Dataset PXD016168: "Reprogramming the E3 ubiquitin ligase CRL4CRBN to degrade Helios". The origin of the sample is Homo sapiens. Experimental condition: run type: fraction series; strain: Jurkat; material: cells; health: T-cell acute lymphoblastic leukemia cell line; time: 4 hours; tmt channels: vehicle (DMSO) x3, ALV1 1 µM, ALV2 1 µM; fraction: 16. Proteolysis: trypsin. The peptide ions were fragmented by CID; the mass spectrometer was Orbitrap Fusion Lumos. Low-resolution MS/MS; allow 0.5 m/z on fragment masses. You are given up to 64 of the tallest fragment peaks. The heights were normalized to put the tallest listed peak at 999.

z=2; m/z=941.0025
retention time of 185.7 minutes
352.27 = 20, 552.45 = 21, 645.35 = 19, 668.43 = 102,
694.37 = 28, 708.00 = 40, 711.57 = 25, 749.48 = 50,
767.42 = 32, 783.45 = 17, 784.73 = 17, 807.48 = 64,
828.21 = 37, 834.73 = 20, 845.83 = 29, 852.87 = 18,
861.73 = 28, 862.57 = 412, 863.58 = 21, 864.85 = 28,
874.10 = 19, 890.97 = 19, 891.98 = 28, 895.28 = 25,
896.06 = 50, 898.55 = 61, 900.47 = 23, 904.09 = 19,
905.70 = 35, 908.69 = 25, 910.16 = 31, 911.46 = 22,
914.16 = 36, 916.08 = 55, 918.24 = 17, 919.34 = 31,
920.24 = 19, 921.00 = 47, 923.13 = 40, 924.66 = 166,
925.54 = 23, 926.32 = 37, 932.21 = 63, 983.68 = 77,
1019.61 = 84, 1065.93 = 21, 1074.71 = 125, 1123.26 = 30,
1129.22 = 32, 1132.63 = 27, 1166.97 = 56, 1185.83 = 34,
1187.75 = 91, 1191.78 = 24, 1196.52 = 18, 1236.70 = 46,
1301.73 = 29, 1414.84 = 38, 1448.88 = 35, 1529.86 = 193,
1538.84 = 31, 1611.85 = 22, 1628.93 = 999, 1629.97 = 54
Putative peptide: (+229.16)-IYNEIPDINLDVPH
Match probability: 0.99
Elemental formula: C83[13C]4H134N19[15N]O26
Calculated mass: 1879.9883 Da
Explained intensity: 59%
Bonds covered: 9 of 13
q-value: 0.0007
From protein: Programmed cell death protein 4 (PDCD4, Q53EL6)
Position in protein: 408-421
Species: Homo sapiens
Specificity: one end was not made by the enzyme
Order not fixed by the main ion series: Y2-E4, P6-D7, P13-H14
Ion assignments: {"y(3)+": 352.27, "y(6)+": 694.37, "b(4)+": 749.48, "y(7)+": 807.48, "b(5)+": 862.57, "b(5)+ isotope": 863.58, "p-H2O++": 932.21, "y(9)+": 1019.61, "b(7)+": 1074.71, "y(10)+": 1132.63, "b(8)+": 1187.75, "b(9)+": 1301.73, "b(10)+": 1414.84, "b(11)+": 1529.86, "y(13)+": 1538.84, "b(12)-NH3+": 1611.85, "b(12)+": 1628.93, "b(12)+ isotope": 1629.97}